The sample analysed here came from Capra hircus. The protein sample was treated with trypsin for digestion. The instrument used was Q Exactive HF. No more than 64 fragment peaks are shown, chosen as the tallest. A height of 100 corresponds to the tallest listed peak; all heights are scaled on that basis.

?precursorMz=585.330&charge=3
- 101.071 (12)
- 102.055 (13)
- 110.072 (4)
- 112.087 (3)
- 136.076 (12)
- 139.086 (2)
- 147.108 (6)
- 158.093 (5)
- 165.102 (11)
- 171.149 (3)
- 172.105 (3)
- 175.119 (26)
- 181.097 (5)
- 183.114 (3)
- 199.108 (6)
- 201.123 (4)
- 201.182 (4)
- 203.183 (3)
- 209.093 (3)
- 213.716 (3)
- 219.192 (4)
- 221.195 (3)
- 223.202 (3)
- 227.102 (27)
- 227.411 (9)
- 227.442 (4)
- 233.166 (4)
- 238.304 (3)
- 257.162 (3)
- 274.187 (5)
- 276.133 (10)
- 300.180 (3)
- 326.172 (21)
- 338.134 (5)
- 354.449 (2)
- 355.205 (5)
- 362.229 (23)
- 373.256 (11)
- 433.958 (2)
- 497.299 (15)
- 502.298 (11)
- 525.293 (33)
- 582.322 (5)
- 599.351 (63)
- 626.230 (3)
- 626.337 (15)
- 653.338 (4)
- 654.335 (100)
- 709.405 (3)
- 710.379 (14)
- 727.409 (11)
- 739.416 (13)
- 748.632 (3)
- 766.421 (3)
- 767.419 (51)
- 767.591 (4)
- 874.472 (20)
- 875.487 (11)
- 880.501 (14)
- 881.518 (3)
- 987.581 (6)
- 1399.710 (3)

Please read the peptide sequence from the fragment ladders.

Precursor m/z = 585.330, charge = 3+, neutral mass = 1752.968 Da.

In the y series, reading runs from the C-terminus and begins at water plus a proton (19.018):
y1 175.119: +156.101 = R
y2 274.187: +99.068 = V
y3 373.256: +99.069 = V
y4 502.298: +129.042 = E
y5 599.351: +97.053 = P
y6 727.409: +128.058 = Q
y7 874.472: +147.063 = F
From the last y ion to the whole peptide (MH+): 879.50 = a gap, left open

b ions, from the N-terminus, starting at a proton (1.007):
b1 362.229: +361.222 = G with the terminal +304.21
b2 525.293: +163.064 = Y
b3 654.335: +129.042 = E
b4 767.419: +113.084 = L/I
b5 880.501: +113.082 = L/I

The matching peptide is [iTRAQ8plex]-GYELLFQPEVVR; 1752.972 Da is its calculated mass. The steps do not tell L from I, so the letters chosen there are not shown by the ladders.

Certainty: high, 99%
Peak assignments: 101.071: immonium Q, 102.055: immonium E, 112.087: immonium R-17, 136.076: immonium Y, 158.093: y1-17, 175.119: y1, 199.108: internal PE-28, 209.093: internal PE-18, 227.102: internal PE, 257.162: y2-17, 274.187: y2, 276.133: internal FQ, 300.180: y5^2+, 326.172: internal PEV, 355.205: y6-18^2+, 362.229: b1, 373.256: y3, 497.299: a2, 502.298: y4, 525.293: b2, 582.322: y5-17, 599.351: y5, 626.337: a3, 654.335: b3, 709.405: y6-18, 710.379: y6-17, 727.409: y6, 767.419: b4, 874.472: y7, 880.501: b5, 987.581: y8